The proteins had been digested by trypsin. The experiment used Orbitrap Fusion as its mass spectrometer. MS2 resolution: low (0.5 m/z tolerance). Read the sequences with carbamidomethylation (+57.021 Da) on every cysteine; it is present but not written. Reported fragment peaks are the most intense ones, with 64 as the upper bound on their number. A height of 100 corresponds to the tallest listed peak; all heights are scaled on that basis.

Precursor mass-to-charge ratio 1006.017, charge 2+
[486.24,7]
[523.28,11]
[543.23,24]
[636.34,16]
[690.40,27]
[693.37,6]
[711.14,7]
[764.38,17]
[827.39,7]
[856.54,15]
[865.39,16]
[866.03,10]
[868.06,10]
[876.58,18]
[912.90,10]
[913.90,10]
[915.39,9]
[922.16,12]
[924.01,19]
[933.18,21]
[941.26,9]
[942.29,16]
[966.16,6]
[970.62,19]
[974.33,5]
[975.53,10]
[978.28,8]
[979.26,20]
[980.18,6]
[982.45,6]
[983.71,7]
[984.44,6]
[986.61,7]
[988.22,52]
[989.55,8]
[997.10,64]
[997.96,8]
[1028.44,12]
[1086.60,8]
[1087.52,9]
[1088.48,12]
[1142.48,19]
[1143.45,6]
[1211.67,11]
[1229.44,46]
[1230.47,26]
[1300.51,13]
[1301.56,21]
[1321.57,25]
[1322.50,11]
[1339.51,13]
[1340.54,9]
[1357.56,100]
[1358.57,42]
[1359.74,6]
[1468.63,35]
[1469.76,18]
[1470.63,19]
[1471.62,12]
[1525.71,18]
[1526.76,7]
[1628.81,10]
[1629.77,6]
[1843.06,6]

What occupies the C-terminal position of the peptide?
The residue is lysine (K).

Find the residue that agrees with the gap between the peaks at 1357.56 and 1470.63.
The gap equals 113.07 and corresponds to leucine or isoleucine (L/I), which has a residue mass of 113.08.

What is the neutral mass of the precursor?
With 1.00728 as the proton mass, (m/z − 1.00728) × 2 = 2010.019 Da.

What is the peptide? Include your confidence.
APLTGTIGASNSGGHFGPELK
Confidence: 99%

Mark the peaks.
y_4 486.24
b_6-H2O 523.28
y_5 543.23
b_7-H2O 636.34
y_6 690.40
b_8-H2O 693.37
b_9-H2O 764.38
y_7 827.39
y_18-H2O²⁺ 856.54
y_18²⁺ 865.39
b_19²⁺ 876.58
y_19-H2O²⁺ 912.90
y_19²⁺ 922.16
y_9 941.26
y_20²⁺ 970.62
p-H2O²⁺ 997.10
y_10 1028.44
y_11 1142.48
y_11 13C 1143.45
y_12 1229.44
y_12 13C 1230.47
y_13 1300.51
b_15 1321.57
b_15 13C 1322.50
y_14-H2O 1339.51
y_14 1357.56
y_14 13C 1358.57
b_16 1468.63
b_16 13C 1469.76
y_15 1470.63
y_15 13C 1471.62
b_17 1525.71
b_17 13C 1526.76
y_17 1628.81
y_17 13C 1629.77

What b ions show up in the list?
b15, b16, b17 and b19.

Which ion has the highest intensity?
m/z 1357.56 is labelled y_14, which refers to the last 14 residues (GASNSGGHFGPELK), charge 1+.

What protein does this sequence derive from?
Aldehyde ferredoxin oxidoreductase (B2M23_16025, A0AAC9W3R8), residues 83 to 103 (not unique: other genes encoding it, 1).

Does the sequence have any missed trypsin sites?
None present.